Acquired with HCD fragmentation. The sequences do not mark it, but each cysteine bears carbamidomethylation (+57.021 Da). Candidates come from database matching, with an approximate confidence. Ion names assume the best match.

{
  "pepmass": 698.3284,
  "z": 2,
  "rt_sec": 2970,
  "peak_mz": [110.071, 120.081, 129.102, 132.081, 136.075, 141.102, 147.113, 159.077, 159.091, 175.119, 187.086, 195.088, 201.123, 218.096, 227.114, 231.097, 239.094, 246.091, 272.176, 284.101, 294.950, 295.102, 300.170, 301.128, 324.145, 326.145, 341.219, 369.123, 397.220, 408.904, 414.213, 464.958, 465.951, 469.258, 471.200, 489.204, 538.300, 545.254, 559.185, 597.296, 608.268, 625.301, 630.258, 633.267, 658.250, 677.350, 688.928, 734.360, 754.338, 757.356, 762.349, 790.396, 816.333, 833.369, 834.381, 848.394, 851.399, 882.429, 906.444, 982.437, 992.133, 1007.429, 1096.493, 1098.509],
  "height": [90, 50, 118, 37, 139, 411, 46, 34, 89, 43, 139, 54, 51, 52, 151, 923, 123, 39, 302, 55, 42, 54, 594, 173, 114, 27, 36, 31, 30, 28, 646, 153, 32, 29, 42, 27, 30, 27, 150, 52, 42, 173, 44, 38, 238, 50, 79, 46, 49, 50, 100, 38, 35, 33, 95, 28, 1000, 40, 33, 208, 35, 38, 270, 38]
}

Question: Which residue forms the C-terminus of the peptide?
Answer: Alanine (A).

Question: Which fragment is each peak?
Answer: 227.114 = y2 +HA, 397.220 = y4 +GL, 625.301 = y6 +NN, 754.338 = y7 +E, 851.399 = y8 +P, 982.437 = y9 +M, 1096.493 = y10 +N, 300.170 = b2 +LW, 414.213 = b3 +N, 545.254 = b4 +M, 834.381 = y8-NH3, 633.267 = y11-NH3^2, 272.176 = a2, 218.096 = NM-CO internal, 246.091 = NM internal, 301.128 = WN internal, 110.071 = H immonium, 159.091 = W immonium

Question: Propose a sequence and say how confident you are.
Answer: LWNMPENNGLHA
How sure: 0.99